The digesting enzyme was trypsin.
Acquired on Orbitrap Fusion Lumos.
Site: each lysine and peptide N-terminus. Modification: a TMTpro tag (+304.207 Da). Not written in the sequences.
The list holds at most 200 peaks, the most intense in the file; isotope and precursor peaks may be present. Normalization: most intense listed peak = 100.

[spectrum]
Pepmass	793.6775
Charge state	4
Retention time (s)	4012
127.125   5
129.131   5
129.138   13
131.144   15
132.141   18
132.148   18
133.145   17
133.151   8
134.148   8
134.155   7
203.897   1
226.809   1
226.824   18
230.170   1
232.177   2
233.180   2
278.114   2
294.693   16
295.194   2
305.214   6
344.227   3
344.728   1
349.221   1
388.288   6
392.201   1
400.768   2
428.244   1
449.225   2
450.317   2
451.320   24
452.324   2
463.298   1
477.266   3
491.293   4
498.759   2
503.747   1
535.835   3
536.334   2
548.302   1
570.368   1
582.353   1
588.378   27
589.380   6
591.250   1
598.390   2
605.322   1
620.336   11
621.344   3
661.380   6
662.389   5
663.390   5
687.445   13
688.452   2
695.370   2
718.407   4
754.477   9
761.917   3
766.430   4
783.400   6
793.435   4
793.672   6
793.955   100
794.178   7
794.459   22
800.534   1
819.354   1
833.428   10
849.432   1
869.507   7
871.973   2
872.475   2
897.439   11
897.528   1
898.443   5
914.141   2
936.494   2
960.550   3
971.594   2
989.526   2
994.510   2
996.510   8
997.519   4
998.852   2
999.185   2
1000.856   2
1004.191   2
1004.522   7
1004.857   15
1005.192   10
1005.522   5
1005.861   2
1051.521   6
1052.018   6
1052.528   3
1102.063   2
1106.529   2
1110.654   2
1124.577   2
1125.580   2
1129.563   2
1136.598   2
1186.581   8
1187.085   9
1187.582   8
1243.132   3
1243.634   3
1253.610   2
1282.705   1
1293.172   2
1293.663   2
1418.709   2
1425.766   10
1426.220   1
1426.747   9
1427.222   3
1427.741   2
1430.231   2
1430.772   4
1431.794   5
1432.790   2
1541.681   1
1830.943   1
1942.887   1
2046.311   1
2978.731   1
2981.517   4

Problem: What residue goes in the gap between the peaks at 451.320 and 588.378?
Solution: With a residue mass of 137.059, histidine (H) matches the gap of 137.058.

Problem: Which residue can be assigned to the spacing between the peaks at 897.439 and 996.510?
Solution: gap=99.071; residue=valine (V); residue mass=99.068

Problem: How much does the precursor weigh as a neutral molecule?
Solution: Mass (neutral) 3170.681 Da, computed as (m/z − 1.00728) × 4.

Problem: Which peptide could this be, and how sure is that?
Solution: WEYNVQEGKEDDVGNIVHK, probability 99%

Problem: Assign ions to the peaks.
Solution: 451.320 [y1 +K] | 588.378 [y2 +H] | 294.693 [y2++] | 687.445 [y3 +V] | 344.227 [y3++] | 800.534 [y4 +I] | 400.768 [y4++] | 971.594 [y6 +GN] | 535.835 [y7++ +V] | 491.293 [b1 +W] | 620.336 [b2 +E] | 783.400 [b3 +Y] | 897.439 [b4 +N] | 996.510 [b5 +V] | 1124.577 [b6 +Q] | 1253.610 [b7 +E] | 871.973 [b9++ +GK] | 936.494 [b10++ +E] | 1051.521 [b12++ +DD] | 1129.563 [b14++ +VG] | 1186.581 [b15++ +N] | 1243.132 [b16++ +I] | 570.368 [y2-H2O] | 1282.705 [y9-H2O] | 463.298 [a1] | 793.672 [prec++++] | 278.114 [int YN] | 305.214 [tag ion] | 127.125 [tag reporter] | 129.131 [tag reporter] | 129.138 [tag reporter] | 131.144 [tag reporter] | 132.141 [tag reporter] | 132.148 [tag reporter] | 133.145 [tag reporter] | 133.151 [tag reporter] | 134.148 [tag reporter] | 134.155 [tag reporter] | 295.194 [y2++ iso1] | 344.728 [y3++ iso1] | 452.324 [y1 iso1] | 536.334 [y7++ iso1] | 589.380 [y2 iso1] | 621.344 [b2 iso1] | 688.452 [y3 iso1] | 872.475 [b9++ iso1] | 898.443 [b4 iso1] | 997.519 [b5 iso1] | 1052.018 [b12++ iso1] | 1052.528 [b12++ iso2] | 1187.085 [b15++ iso1] | 1187.582 [b15++ iso2] | 1243.634 [b16++ iso1]

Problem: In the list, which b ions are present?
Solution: b1, b2, b3, b4, b5, b6, b7, b9, b10, b12, b14, b15 and b16.